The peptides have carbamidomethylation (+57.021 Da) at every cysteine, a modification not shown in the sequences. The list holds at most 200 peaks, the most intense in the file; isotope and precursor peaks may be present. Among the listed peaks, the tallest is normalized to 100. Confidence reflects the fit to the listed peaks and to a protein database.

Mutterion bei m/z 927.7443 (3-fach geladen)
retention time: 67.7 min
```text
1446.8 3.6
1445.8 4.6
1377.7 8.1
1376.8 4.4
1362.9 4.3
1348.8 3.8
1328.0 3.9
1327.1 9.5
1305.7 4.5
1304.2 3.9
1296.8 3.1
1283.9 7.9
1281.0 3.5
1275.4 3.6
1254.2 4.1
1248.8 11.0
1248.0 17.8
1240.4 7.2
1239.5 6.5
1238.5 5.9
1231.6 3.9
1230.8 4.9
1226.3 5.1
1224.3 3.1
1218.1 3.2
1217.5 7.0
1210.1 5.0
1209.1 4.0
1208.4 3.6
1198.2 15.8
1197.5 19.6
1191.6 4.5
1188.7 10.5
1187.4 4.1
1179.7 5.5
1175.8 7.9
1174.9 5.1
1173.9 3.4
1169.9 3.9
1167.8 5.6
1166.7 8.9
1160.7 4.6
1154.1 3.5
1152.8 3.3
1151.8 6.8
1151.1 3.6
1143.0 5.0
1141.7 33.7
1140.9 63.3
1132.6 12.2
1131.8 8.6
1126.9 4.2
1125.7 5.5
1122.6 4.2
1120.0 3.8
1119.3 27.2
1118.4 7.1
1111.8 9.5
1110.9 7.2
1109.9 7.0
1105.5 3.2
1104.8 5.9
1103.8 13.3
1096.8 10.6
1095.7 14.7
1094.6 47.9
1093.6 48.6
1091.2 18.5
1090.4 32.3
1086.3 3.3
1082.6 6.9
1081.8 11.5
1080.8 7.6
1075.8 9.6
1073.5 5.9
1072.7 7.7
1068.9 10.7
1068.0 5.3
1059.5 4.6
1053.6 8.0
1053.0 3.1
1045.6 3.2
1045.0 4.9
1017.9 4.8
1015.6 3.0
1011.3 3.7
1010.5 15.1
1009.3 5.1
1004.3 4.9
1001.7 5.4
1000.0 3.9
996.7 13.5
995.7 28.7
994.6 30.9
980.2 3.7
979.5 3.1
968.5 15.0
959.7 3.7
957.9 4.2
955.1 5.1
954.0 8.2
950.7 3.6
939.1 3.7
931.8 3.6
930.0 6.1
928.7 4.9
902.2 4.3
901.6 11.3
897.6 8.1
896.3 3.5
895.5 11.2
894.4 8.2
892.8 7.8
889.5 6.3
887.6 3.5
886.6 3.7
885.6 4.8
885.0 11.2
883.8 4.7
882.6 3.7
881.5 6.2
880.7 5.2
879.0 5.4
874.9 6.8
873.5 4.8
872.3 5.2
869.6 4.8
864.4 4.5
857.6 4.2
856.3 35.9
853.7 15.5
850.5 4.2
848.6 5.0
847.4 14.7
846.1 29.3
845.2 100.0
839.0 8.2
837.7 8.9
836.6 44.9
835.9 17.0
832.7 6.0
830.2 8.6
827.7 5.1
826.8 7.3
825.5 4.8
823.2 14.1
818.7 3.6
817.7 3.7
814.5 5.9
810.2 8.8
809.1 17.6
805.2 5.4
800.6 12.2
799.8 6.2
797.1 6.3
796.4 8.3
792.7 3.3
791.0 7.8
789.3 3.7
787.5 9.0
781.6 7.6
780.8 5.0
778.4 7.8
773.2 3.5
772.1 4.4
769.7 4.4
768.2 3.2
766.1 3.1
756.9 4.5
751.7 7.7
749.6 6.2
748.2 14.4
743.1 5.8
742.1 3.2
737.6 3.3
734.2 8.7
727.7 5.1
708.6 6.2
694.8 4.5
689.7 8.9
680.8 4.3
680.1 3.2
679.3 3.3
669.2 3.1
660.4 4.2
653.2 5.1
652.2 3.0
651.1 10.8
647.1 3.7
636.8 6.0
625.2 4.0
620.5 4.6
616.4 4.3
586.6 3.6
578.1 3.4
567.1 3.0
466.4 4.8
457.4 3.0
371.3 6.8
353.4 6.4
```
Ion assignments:
748.2 → y5
847.4 → y6
994.6 → y7
1093.6 → y8
853.7 → y14^2+
1010.5 → y17^2+
1090.4 → y18^2+
1140.9 → y19^2+
1197.5 → y20^2+
1248.0 → y21^2+
1327.1 → y23^2+
845.2 → b16^2+
894.4 → b17^2+
835.9 → b16-18^2+
848.6 → y6 13C
Candidates:
- ESATITCLVTGFSPADVFVQWMQR with a potassium ion in place of a proton (+37.956 Da); the site is not settled | 0.90
Measured neutral mass: 2780.211 Da

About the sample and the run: Species sampled: Homo sapiens. Protease used: trypsin. Fragmentation was carried out by CID, with LTQ Orbitrap as the instrument. Fragments were measured at unit resolution, so match them within 0.5 m/z.